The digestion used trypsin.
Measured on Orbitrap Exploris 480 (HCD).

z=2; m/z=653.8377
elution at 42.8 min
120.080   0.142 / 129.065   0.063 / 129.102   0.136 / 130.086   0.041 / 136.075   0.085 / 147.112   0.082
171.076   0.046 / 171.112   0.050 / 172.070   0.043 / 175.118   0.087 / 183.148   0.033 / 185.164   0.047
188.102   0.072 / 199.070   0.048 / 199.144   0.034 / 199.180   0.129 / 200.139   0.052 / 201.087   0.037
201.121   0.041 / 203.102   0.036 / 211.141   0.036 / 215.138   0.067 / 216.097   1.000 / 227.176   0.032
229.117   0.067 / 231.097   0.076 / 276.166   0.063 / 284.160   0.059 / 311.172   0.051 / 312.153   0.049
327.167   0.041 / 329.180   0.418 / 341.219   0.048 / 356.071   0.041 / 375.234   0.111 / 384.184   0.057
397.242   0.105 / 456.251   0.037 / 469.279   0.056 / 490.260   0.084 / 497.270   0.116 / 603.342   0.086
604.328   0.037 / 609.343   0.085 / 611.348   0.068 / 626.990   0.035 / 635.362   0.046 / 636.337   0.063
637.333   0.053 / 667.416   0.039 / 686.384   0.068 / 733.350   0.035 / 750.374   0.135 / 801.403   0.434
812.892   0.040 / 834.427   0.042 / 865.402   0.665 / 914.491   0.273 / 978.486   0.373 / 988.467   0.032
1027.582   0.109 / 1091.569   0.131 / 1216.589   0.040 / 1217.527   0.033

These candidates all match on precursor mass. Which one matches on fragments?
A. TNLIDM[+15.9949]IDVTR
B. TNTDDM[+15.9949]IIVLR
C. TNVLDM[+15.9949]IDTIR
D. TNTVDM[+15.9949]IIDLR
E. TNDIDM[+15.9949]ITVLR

Choose A, TNLIDM[+15.9949]IDVTR. Series b and y, matched ions: 11 for A, 3 for B, 3 for C, 3 for D and 3 for E.

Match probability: 0.99
Fragment assignments: 175.118 = y1, 188.102 = a2, 199.070 = b2-NH3, 199.180 = internal LI-CO, 201.121 = internal VT, 216.097 = b2, 227.176 = internal LI, 229.117 = internal ID, 276.166 = y2, 311.172 = b3-H2O, 312.153 = b3-NH3, 329.180 = b3, 341.219 = internal NLI, 375.234 = y3, 490.260 = y4, 603.342 = y5, 733.350 = y6-NH3, 750.374 = y6, 801.403 = y7-CH4SO, 865.402 = y7, 914.491 = y8-CH4SO, 978.486 = y8, 1091.569 = y9